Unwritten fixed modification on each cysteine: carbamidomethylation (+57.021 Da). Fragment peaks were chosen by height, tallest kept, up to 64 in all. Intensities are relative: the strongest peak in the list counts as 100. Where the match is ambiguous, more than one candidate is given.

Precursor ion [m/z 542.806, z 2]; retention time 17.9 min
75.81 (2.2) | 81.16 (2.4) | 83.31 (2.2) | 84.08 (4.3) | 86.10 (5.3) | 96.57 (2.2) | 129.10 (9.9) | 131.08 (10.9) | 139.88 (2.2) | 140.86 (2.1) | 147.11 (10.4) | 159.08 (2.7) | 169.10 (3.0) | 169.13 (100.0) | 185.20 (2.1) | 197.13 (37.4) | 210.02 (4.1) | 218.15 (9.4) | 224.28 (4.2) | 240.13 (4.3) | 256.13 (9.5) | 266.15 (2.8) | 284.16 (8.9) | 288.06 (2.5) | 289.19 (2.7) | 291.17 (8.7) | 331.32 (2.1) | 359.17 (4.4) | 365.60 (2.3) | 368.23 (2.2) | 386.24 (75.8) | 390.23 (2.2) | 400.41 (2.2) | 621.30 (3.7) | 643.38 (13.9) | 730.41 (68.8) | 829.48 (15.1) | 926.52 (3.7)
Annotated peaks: 147.11 is y1; 218.15 is y2; 289.19 is y3; 386.24 is y4; 643.38 is y7; 730.41 is y8; 829.48 is y9; 926.52 is y10; 159.08 is b2; 256.13 is b3; 129.10 is y1-H2O; 368.23 is y4-H2O; 131.08 is a2; 169.10 is internal-AP; 169.13 is internal-PV-CO; 197.13 is internal-PV; 240.13 is internal-PAA; 266.15 is internal-PVS-H2O; 284.16 is internal-PVS; 84.08 is imm K-NH3; 86.10 is imm L/I
Call: SAPVSGSIPAAK 0.99
Mods: none
Calculated monoisotopic mass: 1083.5924 Da
Explained intensity: 89%
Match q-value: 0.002
Protein match: Arginine biosynthesis bifunctional protein ArgJ, mitochondrial (SMACR_03990, A0A8S8ZZZ4)
Residues: 32-43
Species: Sordaria macrospora
Termini: one end was not made by the enzyme
Stretches of unproven order: S1-A2, G6-I8

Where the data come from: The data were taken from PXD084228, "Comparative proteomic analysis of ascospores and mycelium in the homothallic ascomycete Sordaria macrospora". Sample organism: Sordaria macrospora. Experimental condition: genotype: wild type; medium: SWG medium. Cleaved with trypsin. Tandem mass spectra were obtained on Q Exactive HF by means of HCD fragmentation.